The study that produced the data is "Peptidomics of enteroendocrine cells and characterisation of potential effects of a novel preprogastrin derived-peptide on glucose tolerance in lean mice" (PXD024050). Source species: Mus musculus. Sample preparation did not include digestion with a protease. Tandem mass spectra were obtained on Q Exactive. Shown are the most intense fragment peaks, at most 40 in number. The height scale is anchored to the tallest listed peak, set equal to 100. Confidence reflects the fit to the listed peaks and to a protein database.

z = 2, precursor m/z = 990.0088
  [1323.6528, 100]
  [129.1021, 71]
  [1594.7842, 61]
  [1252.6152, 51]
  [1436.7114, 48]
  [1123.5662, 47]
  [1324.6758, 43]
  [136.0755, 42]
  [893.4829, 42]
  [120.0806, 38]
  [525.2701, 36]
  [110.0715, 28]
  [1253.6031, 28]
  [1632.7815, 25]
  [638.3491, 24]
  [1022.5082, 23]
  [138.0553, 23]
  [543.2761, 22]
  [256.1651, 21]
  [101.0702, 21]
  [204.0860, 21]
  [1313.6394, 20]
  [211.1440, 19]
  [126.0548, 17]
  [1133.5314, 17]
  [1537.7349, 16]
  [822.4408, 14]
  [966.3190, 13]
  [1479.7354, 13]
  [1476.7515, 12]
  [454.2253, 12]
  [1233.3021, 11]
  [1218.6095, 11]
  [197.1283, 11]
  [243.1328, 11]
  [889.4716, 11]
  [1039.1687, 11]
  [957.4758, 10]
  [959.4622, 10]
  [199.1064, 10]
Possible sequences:
1. AALEGTLAETEARYGVQLS: very high, 99%
Mods: none
Elemental formula: C85H139N23O31
Calculated monoisotopic mass: 1978.0007 Da
Explained intensity: 55%
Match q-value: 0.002
Fragment ions: Imm-Q (101.0702), Imm-Y (136.0755), internal LE (243.1328), b3 (256.1651), b6-H2O (525.2701), b6 (543.2761), b7-H2O (638.3491), y7 (822.4408), y8 (893.4829), b10 (957.4758), y9 (1022.5082), y10 (1123.5662), y11 (1252.6152), y12 (1323.6528), y13 (1436.7114), b14 (1476.7515), y15 (1594.7842)